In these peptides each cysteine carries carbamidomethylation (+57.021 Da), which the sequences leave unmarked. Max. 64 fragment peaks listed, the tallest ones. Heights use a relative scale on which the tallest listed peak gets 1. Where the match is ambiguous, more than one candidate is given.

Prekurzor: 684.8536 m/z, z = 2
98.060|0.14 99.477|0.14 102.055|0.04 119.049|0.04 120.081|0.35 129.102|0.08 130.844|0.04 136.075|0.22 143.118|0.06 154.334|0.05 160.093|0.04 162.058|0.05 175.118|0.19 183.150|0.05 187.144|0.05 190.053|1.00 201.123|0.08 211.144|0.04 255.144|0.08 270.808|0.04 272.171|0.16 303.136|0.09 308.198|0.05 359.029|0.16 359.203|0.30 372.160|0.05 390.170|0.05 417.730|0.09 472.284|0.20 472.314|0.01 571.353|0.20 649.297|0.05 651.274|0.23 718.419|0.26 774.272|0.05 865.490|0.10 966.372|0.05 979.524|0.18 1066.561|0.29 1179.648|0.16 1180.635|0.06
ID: (ac)-M(ox)ISNFFVLSPR
How sure: 0.99
Elemental formula: C63H97N15O17S
Error: +1.4 ppm
Matched intensity: 72%
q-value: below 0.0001
Protein match: Uncharacterized protein (PTTT1_LOCUS54138, A0A8J9SY86)
Protein positions: 1-11
Taxon: Phaeodactylum tricornutum
Precursor neutral mass: 1367.693 Da
Residues whose order the peaks leave open: none
Peak annotations: 175.118 is y1, 272.171 is y2, 359.203 is y3, 472.284 is y4, 571.353 is y5, 718.419 is y6, 865.490 is y7, 979.524 is y8, 1066.561 is y9, 1179.648 is y10, 190.053 is b1, 303.136 is b2, 390.170 is b3, 651.274 is b5, 255.144 is y2-NH3, 372.160 is b3-H2O, 162.058 is a1, 201.123 is IS internal, 120.081 is F immonium

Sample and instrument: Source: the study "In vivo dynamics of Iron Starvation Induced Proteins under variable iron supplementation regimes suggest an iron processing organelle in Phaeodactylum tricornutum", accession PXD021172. The specimen is from Phaeodactylum tricornutum. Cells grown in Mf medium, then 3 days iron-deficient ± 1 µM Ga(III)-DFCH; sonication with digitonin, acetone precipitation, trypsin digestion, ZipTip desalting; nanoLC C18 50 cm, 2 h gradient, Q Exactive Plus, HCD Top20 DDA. The digesting enzyme was trypsin. MS used: Q Exactive Plus.